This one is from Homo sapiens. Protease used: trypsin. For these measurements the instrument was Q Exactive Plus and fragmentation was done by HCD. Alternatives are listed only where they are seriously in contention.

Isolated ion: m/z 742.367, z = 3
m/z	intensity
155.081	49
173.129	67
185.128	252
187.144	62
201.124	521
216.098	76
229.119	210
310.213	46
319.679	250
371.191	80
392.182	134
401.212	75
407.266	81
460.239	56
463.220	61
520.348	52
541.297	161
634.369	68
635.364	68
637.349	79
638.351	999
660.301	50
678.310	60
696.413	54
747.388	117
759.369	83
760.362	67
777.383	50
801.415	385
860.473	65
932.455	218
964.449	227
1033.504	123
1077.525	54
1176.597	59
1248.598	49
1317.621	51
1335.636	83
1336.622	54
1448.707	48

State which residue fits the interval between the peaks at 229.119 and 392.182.
The step is 163.063; tyrosine (Y) has residue mass 163.063 and matches it.

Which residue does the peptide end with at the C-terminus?
Arginine, i.e. R.

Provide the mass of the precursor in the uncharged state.
Evaluating 3 × (m/z − 1.00728) gives 2224.079 Da.

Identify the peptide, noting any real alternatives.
{"DLYANTVLSGGTTMYPGIADR[Label:13C(6)15N(4)]": "secure, 99%"}

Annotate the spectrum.
185.128,y1
371.191,y3
541.297,y5
638.351,y6
319.679,y6 2+
801.415,y7
401.212,y7 2+
932.455,y8
1033.504,y9
1248.598,y12
1335.636,y13
1448.707,y14
229.119,b2
392.182,b3
463.220,b4
678.310,b6
777.383,b7
1317.621,y13-H2O
660.301,b6-H2O
759.369,b7-H2O
201.124,a2
155.081,int PG
216.098,int NT

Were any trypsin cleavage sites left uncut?
Zero.

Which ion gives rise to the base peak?
The signal at m/z 638.351 is annotated y6: the last 6 residues (PGIADR), charge 1+.

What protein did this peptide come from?
Actin, cytoplasmic 2 (ACTG1, P63261), residues 292 to 312 (shared; other genes: 1).